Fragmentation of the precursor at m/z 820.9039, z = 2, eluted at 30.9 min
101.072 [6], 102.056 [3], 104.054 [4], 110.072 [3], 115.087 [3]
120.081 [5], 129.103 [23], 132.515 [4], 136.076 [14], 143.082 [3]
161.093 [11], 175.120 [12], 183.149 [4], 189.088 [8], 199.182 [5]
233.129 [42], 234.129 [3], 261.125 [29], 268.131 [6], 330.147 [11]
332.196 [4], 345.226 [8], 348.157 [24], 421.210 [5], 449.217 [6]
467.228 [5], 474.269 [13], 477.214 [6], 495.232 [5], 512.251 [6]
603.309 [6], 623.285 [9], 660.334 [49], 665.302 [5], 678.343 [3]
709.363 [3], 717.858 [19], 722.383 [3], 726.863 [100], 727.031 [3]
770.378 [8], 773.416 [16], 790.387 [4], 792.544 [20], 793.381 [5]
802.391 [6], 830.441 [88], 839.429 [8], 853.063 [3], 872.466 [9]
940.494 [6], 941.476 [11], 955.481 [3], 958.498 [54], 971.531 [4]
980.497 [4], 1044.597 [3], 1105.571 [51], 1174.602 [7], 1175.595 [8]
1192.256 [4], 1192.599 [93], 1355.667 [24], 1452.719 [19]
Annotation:
175.120 y1 +R
345.226 y3 +GL
474.269 y4 +E
603.309 y5 +E
660.334 y6 +G
773.416 y7 +L
830.441 y8 +G
958.498 y9 +Q
1105.571 y10 +F
1192.599 y11 +S
1355.667 y12 +Y
678.343 y12 2+
1452.719 y13 +P
726.863 y13 2+
770.378 y14 2+ +S
189.088 b2 +TS
940.494 y9-H2O
941.476 y9-NH3
1174.602 y11-H2O
717.858 y13-H2O 2+
268.131 b3-H2O
665.302 b6-H2O
161.093 a2
233.129 internal-PY-CO
261.125 internal-PY
330.147 internal-SPY-H2O
348.157 internal-SPY
623.285 internal-PYSFQ
101.072 imm Q
102.056 imm E
120.081 imm F
136.076 imm Y
1175.595 y11-H2O iso1
Match: TSPYSFQGLGEEGLR [99%]
Formula: C72H109N19O25
Error: +5.5 ppm
Share of listed intensity explained: 82%
Backbone bonds with an ion: 13 of 14
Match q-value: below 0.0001

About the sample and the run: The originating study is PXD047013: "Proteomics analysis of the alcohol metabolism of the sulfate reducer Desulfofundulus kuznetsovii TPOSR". In terms of species, the sample is from Desulfofundulus sp. TPOSR. The sample: strain: TPOSR (DSM 110707); genome: GCF_011393055.1; material: cells; treatment: lactate (20 mM) as electron donor; time: mid-exponential phase. enzyme=trypsin. Fragmentation: HCD; instrument: Orbitrap Exploris 480.